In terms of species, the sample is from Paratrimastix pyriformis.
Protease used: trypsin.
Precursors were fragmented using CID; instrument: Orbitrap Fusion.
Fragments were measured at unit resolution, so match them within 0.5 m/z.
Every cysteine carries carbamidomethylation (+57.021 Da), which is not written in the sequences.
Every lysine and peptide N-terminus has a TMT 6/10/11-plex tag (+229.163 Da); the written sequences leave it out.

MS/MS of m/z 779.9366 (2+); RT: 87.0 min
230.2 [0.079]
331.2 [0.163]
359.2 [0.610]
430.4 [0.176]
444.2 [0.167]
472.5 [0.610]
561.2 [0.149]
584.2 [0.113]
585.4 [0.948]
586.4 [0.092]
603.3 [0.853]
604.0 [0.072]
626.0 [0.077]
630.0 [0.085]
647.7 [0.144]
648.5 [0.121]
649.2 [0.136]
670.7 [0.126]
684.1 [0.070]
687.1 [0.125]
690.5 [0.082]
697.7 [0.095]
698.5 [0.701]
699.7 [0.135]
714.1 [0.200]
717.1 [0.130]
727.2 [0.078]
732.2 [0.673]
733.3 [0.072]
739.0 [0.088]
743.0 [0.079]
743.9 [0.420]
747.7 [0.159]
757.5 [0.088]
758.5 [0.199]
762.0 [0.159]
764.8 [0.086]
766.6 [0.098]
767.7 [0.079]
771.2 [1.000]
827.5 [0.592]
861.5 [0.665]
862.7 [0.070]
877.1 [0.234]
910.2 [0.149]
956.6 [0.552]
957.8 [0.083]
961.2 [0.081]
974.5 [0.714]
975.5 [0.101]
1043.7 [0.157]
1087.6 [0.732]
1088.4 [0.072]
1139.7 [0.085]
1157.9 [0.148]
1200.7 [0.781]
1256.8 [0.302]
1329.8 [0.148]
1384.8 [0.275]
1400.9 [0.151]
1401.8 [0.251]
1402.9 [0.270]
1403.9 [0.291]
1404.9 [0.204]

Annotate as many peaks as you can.
y5 (603.3); y6 (732.2); y7 (861.5); y8 (974.5); y9 (1087.6); y10 (1200.7); b1 (359.2); b2 (472.5); b3 (585.4); b4 (698.5); b5 (827.5); b6 (956.6); b7 (1043.7); b9 (1256.8); b10 (1384.8); b8-H2O (1139.7); a1 (331.2); a2 (444.2); precursor-H2O++ (771.2); b3 isotope (586.4); b4 isotope (699.7); y6 isotope (733.3); y7 isotope (862.7); y8 isotope (975.5)

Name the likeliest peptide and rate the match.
{"EILIEESNVQR": 0.99}

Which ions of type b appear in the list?
b1, b2, b3, b4, b5, b6, b7, b9 and b10.

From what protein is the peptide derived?
Serine/threonine-protein phosphatase (PAPYR_9481, A0ABQ8UBW1), residues 39 to 49.